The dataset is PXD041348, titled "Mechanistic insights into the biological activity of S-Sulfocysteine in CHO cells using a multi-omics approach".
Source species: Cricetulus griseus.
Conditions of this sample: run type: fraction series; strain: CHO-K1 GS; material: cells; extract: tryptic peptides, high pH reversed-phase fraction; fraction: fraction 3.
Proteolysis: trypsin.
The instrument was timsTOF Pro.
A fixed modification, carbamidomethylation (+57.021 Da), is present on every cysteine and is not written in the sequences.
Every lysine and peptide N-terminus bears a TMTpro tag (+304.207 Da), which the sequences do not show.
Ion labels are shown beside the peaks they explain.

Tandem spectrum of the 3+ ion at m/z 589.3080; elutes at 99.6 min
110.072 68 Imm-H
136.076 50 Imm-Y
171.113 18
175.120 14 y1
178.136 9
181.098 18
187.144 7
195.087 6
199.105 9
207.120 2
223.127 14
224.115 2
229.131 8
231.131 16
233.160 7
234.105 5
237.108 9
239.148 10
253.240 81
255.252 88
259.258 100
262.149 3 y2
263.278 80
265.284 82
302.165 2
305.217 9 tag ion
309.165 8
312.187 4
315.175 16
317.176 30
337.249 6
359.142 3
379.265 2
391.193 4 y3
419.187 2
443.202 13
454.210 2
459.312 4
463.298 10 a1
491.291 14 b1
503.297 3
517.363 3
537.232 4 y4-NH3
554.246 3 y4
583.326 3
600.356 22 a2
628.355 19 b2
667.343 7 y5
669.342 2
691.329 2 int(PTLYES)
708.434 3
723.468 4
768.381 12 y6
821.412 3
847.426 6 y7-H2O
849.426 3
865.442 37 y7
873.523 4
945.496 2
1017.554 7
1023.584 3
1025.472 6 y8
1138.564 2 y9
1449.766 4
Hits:
1) WHLCPTLYESR, very high, 99%
Calculated mass: 1764.8942 Da
Mass error: +4.5 ppm
Explained intensity: 29%
Measured neutral mass: 1764.902 Da
Residues whose order the peaks leave open: none